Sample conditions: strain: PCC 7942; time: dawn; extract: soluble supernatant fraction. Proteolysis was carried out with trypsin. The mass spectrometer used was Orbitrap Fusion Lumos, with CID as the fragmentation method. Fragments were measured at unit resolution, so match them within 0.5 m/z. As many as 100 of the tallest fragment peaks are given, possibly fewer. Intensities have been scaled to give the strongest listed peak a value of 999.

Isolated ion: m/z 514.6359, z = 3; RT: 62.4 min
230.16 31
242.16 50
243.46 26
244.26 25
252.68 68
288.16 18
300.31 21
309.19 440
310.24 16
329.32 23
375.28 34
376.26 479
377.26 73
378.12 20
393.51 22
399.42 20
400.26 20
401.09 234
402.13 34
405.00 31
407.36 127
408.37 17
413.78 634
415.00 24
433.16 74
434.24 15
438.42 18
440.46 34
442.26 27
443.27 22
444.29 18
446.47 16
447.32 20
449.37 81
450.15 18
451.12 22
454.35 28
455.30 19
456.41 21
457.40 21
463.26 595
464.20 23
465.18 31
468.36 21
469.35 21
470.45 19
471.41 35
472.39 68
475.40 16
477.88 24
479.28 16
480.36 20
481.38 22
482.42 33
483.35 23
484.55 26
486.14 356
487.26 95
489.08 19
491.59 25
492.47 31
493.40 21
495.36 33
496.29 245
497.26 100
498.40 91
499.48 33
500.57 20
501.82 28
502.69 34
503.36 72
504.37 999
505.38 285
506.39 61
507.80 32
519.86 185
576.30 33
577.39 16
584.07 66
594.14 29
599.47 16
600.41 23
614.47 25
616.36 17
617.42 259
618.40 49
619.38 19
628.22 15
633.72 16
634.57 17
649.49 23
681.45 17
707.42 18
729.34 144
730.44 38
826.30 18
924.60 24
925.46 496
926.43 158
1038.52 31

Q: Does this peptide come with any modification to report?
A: Reportable modification: yes; a TMT 6/10/11-plex tag on the N-terminus and a TMT 6/10/11-plex tag on K10.

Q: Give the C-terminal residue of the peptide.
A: Lysine, K.

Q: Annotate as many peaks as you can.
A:
m/z 376.26: y1
m/z 504.37: y2
m/z 617.42: y3
m/z 309.19: y3(2+)
m/z 407.36: y5(2+)
m/z 614.47: b4
m/z 729.34: b5
m/z 413.78: b6(2+)
m/z 925.46: b7
m/z 463.26: b7(2+)
m/z 1038.52: b8
m/z 519.86: b8(2+)
m/z 600.41: y3-NH3
m/z 377.26: y1+i
m/z 505.38: y2+i
m/z 618.40: y3+i
m/z 730.44: b5+i
m/z 926.43: b7+i

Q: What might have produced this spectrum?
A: [TMT6plex]-APTDDPVIQK[TMT6plex]
Estimated probability: 0.99